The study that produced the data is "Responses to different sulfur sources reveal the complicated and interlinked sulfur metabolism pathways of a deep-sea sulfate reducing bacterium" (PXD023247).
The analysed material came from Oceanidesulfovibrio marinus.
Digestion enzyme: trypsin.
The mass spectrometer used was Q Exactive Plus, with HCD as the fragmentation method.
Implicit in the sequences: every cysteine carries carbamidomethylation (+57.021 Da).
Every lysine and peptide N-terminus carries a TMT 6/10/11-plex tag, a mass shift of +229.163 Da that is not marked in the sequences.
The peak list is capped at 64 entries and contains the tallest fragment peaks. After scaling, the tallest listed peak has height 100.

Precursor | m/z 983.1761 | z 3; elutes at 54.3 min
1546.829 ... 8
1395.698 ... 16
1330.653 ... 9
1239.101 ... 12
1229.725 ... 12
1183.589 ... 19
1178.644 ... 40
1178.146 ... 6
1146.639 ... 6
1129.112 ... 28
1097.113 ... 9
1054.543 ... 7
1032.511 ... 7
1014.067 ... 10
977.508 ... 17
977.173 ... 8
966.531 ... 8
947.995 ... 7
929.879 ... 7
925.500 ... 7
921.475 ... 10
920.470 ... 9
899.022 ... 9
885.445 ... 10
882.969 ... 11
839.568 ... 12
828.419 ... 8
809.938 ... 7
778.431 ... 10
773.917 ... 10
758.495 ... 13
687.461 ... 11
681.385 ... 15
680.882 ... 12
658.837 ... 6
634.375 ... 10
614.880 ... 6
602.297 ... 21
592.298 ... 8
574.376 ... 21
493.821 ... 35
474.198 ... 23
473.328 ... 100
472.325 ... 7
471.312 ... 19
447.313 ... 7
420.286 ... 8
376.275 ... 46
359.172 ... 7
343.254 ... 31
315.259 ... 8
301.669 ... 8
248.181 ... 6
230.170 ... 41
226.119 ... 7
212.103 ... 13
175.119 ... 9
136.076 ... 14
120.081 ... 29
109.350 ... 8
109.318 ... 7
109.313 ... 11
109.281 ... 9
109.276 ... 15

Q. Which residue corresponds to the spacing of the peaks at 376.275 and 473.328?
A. Peak-to-peak difference 97.053; matches proline (P), residue mass 97.053.

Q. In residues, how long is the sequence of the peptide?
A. 22 residues.

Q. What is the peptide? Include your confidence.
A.
#1 LQYGSFEEFAGEMGGEFPLRPK | 99%

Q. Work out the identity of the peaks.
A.
- y_2, 473.328
- y_1, 376.275
- intact tag, 230.170
- y_6(2+), 493.821
- b_1, 343.254
- immonium F, 120.081
- b_2, 471.312
- b_8, 1183.589
- parent-NH3(3+), 977.508
- y_10(2+) 13C, 681.385
- immonium Y, 136.076
- y_9, 1229.725
- y_10(2+), 680.882
- y_5, 839.568
- y_20(2+), 1239.101
- y_14(2+), 882.969
- b_3, 634.375
- b_5, 778.431
- y_12(2+), 773.917
- b_9, 1330.653
- parent-H2O(3+), 977.173
- y_5(2+), 420.286
- a_1, 315.259
- y_12, 1546.829
- b_7, 1054.543
- b_6, 925.500

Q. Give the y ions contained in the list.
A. y1, y2, y5, y6, y9, y10, y12, y14 and y20.

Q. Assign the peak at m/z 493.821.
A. m/z 493.821 = y_6(2+); the last 6 residues (FPLRPK), charge 2+.

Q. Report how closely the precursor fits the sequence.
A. The computed m/z is 983.1737; the error is therefore +2.5 ppm.

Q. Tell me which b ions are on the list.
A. b1, b2, b3, b5, b6, b7, b8 and b9.